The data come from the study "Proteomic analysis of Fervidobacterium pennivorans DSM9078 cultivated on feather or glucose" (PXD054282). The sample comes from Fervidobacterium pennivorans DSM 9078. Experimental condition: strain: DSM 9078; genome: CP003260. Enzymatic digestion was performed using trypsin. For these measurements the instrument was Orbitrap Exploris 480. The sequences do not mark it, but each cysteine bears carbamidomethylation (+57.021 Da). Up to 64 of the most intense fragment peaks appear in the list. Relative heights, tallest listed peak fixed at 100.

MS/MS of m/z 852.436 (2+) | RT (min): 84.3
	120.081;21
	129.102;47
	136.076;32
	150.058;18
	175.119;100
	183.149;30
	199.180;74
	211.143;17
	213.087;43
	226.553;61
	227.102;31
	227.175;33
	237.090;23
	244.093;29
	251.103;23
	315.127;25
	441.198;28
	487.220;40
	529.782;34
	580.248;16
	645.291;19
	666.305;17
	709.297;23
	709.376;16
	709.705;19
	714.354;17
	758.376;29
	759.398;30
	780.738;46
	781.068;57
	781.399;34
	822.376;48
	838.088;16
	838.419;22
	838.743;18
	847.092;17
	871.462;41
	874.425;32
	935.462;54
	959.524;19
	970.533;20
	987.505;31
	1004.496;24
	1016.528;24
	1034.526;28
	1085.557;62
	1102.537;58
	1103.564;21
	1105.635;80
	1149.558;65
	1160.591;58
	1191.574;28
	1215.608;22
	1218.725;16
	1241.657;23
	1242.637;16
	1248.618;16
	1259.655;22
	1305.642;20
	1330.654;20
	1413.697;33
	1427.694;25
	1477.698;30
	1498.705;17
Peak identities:
y1: 175.119
y5: 580.248
y6: 709.297
y7: 822.376
y8: 935.462
y9: 1034.526
y10: 1149.558
y11: 1248.618
y12: 1305.642
y14: 1477.698
b2: 227.175
y6-64: 645.291
y7-64: 758.376
y8-64: 871.462
y9-64: 970.533
y9-18: 1016.528
y10-64: 1085.557
y14-64: 1413.697
a2: 199.180
Best match: LLGDGVDVLLEM(+15.99)SGNR [confident]
PTMs: oxidation on M12
Bond coverage: 10 of 15
Protein's organism: Fervidobacterium pennivorans
Measured neutral mass: 1702.857 Da
Stretches of unproven order: G3-D4, M12-N15